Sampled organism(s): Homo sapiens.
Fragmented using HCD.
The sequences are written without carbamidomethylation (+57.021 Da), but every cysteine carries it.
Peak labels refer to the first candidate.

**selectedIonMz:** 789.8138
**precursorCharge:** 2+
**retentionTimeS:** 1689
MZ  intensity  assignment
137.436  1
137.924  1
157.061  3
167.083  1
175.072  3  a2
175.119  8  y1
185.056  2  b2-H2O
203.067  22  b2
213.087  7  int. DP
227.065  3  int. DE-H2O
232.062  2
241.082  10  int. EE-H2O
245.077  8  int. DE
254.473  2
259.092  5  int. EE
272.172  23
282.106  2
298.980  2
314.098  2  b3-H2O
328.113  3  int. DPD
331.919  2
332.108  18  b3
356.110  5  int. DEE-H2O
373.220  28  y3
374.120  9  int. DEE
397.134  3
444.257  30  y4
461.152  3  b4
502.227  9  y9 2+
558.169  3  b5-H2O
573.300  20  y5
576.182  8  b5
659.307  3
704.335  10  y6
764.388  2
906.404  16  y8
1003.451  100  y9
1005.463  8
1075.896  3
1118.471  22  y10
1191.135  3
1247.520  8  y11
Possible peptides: {"SDEEDPDSMEAPTR": 0.99}
Modified residues: none; Molecular formula: C61H95N17O30S; Bond coverage: 10 of 13; Organism: Homo sapiens